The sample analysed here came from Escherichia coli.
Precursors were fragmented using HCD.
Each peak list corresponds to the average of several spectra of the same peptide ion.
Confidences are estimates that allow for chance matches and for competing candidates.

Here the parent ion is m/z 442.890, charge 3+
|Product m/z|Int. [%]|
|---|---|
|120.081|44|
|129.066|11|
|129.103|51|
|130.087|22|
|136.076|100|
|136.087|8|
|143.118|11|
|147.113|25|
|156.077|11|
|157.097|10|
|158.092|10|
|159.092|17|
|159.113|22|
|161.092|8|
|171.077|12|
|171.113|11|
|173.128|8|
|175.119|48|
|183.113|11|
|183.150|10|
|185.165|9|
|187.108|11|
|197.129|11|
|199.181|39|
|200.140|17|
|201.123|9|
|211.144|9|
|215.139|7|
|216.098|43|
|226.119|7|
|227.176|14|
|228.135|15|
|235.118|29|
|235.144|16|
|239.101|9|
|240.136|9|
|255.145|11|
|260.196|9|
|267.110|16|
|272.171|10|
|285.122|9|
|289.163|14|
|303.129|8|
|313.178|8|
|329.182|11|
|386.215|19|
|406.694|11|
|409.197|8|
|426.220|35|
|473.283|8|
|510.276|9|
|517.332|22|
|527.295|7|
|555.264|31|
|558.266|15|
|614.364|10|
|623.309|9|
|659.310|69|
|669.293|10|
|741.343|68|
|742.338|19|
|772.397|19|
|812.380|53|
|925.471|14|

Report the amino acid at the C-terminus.
The residue is arginine (R).

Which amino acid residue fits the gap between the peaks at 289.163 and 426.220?
Peak-to-peak difference 137.057; matches histidine (H), residue mass 137.059.

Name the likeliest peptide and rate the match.
VSTNLAWEHNR
Conf.: high, 99%

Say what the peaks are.
y1 175.119 | y2 289.163 | y3 426.220 | y4 555.264 | y5 741.343 | y6 812.380 | y6^2+ 406.694 | y7 925.471 | b2 187.108 | b7 772.397 | y1-NH3 158.092 | y3-NH3 409.197 | a2 159.113 | int STN-H2O 285.122 | int STN 303.129 | int TNL 329.182 | imm(W) 159.092 | y5 isotope 742.338

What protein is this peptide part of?
Agmatinase (speB, P60651), residues 62 to 72.

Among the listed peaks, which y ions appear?
y1, y2, y3, y4, y5, y6 and y7.

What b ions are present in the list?
b2 and b7.